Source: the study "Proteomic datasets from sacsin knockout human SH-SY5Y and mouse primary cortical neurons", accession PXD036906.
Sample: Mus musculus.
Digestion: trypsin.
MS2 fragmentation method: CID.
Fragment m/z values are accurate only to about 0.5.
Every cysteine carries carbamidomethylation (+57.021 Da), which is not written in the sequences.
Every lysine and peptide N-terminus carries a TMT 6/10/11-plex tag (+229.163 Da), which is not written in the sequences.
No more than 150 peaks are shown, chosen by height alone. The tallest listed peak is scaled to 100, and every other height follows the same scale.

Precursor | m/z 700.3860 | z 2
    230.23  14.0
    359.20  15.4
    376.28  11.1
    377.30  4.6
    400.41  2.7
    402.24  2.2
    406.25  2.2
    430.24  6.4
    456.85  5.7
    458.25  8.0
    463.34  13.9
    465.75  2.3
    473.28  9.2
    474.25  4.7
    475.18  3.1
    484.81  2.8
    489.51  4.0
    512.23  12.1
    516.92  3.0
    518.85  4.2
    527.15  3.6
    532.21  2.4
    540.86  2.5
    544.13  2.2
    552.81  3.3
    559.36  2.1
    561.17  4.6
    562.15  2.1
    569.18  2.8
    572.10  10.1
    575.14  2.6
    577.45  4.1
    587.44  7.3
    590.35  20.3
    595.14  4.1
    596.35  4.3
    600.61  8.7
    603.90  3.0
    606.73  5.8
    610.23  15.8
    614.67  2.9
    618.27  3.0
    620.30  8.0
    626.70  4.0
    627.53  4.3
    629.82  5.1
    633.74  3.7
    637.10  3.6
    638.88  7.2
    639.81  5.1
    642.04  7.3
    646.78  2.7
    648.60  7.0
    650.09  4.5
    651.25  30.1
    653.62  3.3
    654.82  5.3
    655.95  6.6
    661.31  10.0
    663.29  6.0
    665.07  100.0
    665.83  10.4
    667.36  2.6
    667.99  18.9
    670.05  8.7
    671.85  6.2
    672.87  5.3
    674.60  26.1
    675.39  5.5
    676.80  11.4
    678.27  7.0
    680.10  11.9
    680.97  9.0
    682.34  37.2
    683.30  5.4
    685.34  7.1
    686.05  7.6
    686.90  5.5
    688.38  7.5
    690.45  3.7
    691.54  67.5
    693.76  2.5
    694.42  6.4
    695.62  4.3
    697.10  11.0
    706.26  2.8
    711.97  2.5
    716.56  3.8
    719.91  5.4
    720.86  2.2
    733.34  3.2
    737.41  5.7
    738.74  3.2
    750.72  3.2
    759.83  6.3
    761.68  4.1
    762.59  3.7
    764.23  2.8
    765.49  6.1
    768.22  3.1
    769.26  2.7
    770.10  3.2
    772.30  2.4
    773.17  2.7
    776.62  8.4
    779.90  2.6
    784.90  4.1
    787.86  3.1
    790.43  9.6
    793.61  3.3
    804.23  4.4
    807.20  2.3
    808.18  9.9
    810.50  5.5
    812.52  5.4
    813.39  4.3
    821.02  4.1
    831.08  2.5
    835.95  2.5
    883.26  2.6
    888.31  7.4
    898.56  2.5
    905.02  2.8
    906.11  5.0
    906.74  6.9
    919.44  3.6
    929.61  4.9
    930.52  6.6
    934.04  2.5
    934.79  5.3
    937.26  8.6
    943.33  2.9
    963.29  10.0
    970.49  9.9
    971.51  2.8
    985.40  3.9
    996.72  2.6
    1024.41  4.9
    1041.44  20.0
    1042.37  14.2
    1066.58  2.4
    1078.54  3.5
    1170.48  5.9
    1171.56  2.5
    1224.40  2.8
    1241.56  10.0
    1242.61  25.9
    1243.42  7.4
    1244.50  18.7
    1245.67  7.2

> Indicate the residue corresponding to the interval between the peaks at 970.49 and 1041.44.
The match is alanine (A): gap 70.95, residue mass 71.04.

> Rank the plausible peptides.
EACLSFSK, probability 0.99

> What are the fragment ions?
376.28 = y1, 463.34 = y2, 610.23 = y3, 810.50 = y5, 970.49 = y6, 1041.44 = y7, 359.20 = b1, 430.24 = b2, 590.35 = b3, 790.43 = b5, 937.26 = b6, 572.10 = b3-H2O, 685.34 = b4-H2O, 919.44 = b6-H2O, 402.24 = a2, 691.54 = precursor-H2O²⁺, 971.51 = y6 isotope, 1042.37 = y7 isotope

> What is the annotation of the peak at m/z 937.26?
You are looking at b6 at m/z 937.26, which corresponds to the first 6 residues (EACLSF), charge 1+.

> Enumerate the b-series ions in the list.
b1, b2, b3, b5 and b6.